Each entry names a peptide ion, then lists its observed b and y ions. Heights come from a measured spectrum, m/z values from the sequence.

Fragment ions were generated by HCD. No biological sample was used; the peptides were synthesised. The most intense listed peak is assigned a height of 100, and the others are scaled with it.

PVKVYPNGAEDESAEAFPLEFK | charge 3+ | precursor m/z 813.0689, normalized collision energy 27
147.113 16 y1+
197.128 13 b2+
294.181 21 y2+
325.223 11 b3+
390.718 8 y6++
423.224 13 y3+
424.292 11 b4+
528.280 8 b10++
536.308 8 y4+
585.793 21 b11++
587.355 37 b5+
633.361 100 y5+
650.314 21 b12++
693.830 13 b13++
729.349 8 b14++
756.349 5 y13++
780.429 63 y6+
793.870 11 b15++
829.389 21 b16++
851.466 76 y7+
925.926 13 y17++
980.509 68 y8+
1007.457 11 y18++
1007.991 8 b19++
1051.546 42 y9+
1055.552 11 b10+
1121.039 5 y20++
1138.578 53 y10+
1170.579 16 b11+
1267.620 13 y11+
1299.622 8 b12+
1382.647 13 y12+

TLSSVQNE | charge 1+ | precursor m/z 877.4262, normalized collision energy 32
148.060 20 y1+
215.139 100 b2+
262.103 39 y2+
302.171 28 b3+
389.203 22 b4+
390.162 68 y3+
488.271 20 b5+
489.230 15 y4+
616.330 10 b6+
730.373 9 b7+

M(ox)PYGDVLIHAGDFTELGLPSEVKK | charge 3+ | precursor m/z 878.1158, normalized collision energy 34
147.113 15 y1+
245.095 25 b2+
275.208 32 y2+
344.205 4 y6++
374.276 16 y3+
408.159 20 b3+
503.319 6 y4+
521.755 6 b9++
557.273 3 b10++
580.207 5 b5+
590.351 8 y5+
643.298 7 b12++
679.276 6 b6+
687.404 100 y6+
792.360 12 b7+
800.488 10 y7+
831.877 3 b15++
857.509 43 y8+
864.452 13 y16++
888.419 5 b16++
905.444 10 b8+
916.930 4 b17++
920.994 3 y17++
970.593 17 y9+
977.536 4 y18++
1042.503 7 b9+
1065.514 3 b20++
1084.583 2 y20++
1099.636 10 y10+
1113.094 3 y21++
1194.626 6 y22++
1200.683 11 y11+
1243.152 3 y23++
1347.752 9 y12+
1462.779 2 y13+
1519.800 12 y14+
1590.837 10 y15+
1727.896 5 y16+

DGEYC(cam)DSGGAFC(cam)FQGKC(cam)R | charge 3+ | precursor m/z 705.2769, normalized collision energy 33
173.056 54 b2+
175.119 27 y1+
302.098 100 b3+
335.150 24 y2+
463.245 14 y3+
465.162 7 b4+
478.215 21 y7++
520.266 68 y4+
551.750 28 y8++
587.268 10 y9++
615.779 20 y10++
644.290 48 y11++
648.325 45 y5+
687.806 62 y12++
745.319 76 y13++
795.393 50 y6+
825.335 80 y14++
906.866 21 y15++
955.424 79 y7+
1102.492 63 y8+
1173.529 14 y9+
1230.551 20 y10+
1287.572 27 y11+
1374.604 19 y12+
1489.631 11 y13+

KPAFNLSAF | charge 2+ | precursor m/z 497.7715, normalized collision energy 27
166.086 100 y1+
226.155 2 b2+
237.123 37 y2+
279.655 1 b5++
297.192 2 b3+
324.155 4 y3+
336.197 3 b6++
379.713 5 b7++
415.232 2 b8++
444.261 4 b4+
558.303 13 b5+
671.388 25 b6+
698.351 4 y6+
758.420 47 b7+
829.457 79 b8+

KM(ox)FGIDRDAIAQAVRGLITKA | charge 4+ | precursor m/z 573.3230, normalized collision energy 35
218.150 100 y2+
276.138 25 b2+
319.198 33 y3+
490.237 17 b8++
525.755 17 b9++
528.318 17 y15+++
564.348 17 y11++
582.298 25 b10++
617.816 17 b11++
620.337 75 b17+++
623.362 17 y18+++
658.031 100 b18+++
672.385 58 y19+++
691.714 100 b19+++
721.397 42 y20+++
849.487 17 y16++
930.001 25 b17++
986.543 17 b18++

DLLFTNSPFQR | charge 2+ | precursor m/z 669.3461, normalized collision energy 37
175.119 20 y1+
229.118 100 b2+
303.178 5 y2+
342.202 25 b3+
547.299 29 y4+
634.331 20 y5+
748.374 28 y6+
849.421 54 y7+
996.490 47 y8+
1109.574 8 y9+

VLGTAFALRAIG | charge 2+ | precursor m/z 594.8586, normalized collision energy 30
189.123 4 y2+
213.160 54 b2+
270.181 14 b3+
371.229 7 b4+
374.229 1 y7++
416.262 10 y4+
442.266 8 b5+
465.282 3 b9++
500.801 5 b10++
529.346 16 y5+
589.334 1 b6+
600.383 31 y6+
747.451 56 y7+
818.488 37 y8+
919.536 13 y9+
929.557 3 b9+
976.557 100 y10+
1000.594 8 b10+
1089.641 8 y11+

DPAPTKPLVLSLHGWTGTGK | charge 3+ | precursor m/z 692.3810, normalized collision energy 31
147.113 24 y1+
204.134 29 y2+
213.087 86 b2+
284.124 75 b3+
305.182 12 y3+
362.203 19 y4+
381.177 8 b4+
410.732 1 b8++
422.209 78 y8++
460.266 3 b9++
463.251 29 y5+
478.751 12 y9++
482.225 4 b5+
516.808 4 b10++
522.267 17 y10++
578.809 14 y11++
610.320 4 b6+
628.343 10 y12++
649.330 18 y6+
684.885 6 y13++
685.396 10 b13++
706.352 100 y7+
713.906 6 b14++
733.412 99 y14++
797.459 28 y15++
806.946 3 b15++
820.456 7 b8+
843.411 67 y8+
847.983 15 y16++
857.470 3 b16++
896.509 86 y17++
919.525 15 b9+
932.028 14 y18++
936.504 3 b18++
956.495 18 y9+
1032.609 4 b10+
1043.527 33 y10+
1119.641 7 b11+
1156.611 26 y11+
1232.725 8 b12+
1255.679 10 y12+
1368.763 3 y13+
1369.784 3 b13+
1465.816 39 y14+

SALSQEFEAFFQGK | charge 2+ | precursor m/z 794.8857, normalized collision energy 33
147.113 12 y1+
159.076 77 b2+
204.134 77 y2+
272.160 69 b3+
332.193 65 y3+
359.193 29 b4+
479.261 100 y4+
487.251 8 b5+
615.793 2 y10++
616.294 16 b6+
626.330 61 y5+
659.309 3 y11++
697.367 69 y6+
763.362 3 b7+
826.409 47 y7+
892.405 3 b8+
963.442 3 b9+
973.478 72 y8+
1102.520 57 y9+
1110.510 1 b10+
1230.579 17 y10+
1317.611 39 y11+
1430.695 3 y12+

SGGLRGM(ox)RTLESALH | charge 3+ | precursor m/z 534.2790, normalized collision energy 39
145.061 3 b2+
156.077 100 y1+
202.082 3 b3+
269.161 6 y2+
427.230 2 y4+
471.267 2 b5+
587.803 2 b11++
631.320 4 b12++
643.835 2 y11++
666.838 5 b13++
669.357 2 y6+
700.377 3 y12++
723.380 2 b14++

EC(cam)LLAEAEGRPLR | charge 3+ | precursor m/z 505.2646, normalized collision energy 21
290.081 7 b2+
299.693 2 y5++
364.214 2 y6++
399.733 9 y7++
403.165 3 b3+
464.254 31 y8++
499.773 100 y9++
556.315 59 y10++
612.857 48 y11++
692.872 2 y12++

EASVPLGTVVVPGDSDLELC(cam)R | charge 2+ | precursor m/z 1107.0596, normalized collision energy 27
175.119 1 y1+
201.087 2 b2+
288.119 8 b3+
335.150 1 y2+
387.187 4 b4+
448.234 3 y3+
484.240 1 b5+
597.324 2 b6+
690.360 5 y5+
755.393 2 b8+
854.462 4 b9+
892.419 6 y7+
913.969 35 y17++
953.530 5 b10+
963.504 3 y18++
1052.599 3 b11+
1064.468 3 y9+
1161.521 100 y10+
1260.589 25 y11+
1359.657 22 y12+
1458.726 8 y13+
1559.773 4 y14+
1616.795 7 y15+
1826.932 14 y17+

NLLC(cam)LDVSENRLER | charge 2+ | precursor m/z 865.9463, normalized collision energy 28
175.119 46 y1+
228.134 18 b2+
341.218 21 b3+
417.246 5 y3+
501.249 8 b4+
501.770 100 y8++
559.283 5 y9++
615.826 6 y10++
687.390 20 y5+
729.360 27 b6+
752.383 15 y12++
778.891 4 b13++
808.925 6 y13++
828.428 6 b7+
1002.533 48 y8+
1390.674 5 y11+
1556.774 16 b13+